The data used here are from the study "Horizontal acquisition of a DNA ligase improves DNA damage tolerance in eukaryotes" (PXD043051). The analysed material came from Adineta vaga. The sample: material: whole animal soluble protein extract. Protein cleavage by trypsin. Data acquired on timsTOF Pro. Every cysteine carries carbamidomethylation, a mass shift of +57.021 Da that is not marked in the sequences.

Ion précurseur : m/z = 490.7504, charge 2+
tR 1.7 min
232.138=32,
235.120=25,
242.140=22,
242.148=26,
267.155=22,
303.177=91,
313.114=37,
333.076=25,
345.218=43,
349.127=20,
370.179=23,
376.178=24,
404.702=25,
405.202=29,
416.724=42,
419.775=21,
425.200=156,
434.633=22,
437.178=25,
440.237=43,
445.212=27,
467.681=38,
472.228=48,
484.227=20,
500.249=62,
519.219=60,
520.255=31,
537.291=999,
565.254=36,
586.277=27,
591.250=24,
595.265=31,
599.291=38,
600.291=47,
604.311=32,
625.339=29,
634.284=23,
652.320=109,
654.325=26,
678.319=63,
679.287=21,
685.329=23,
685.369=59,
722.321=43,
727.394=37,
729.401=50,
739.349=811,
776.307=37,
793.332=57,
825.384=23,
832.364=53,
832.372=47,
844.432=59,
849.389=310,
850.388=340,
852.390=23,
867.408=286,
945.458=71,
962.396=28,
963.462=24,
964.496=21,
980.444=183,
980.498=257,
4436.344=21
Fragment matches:
y2	232.138
PH internal	235.120
b2	242.148
y3	303.177
y7^2	370.179
y8-H2O^2	425.200
SDPH internal	437.178
y4	440.237
y5	537.291
y6	652.320
b6	678.319
y7-NH3	722.321
y7	739.349
y8-H2O	849.389
y8-NH3	850.388
y8	867.408
precursor	980.498
Candidate: IQSDPHAGR
Match confidence: 65%
Close rivals: LQSDPHAGR (35%)
Mass alone cannot separate the I and L versions.
Observed mass: 979.486 Da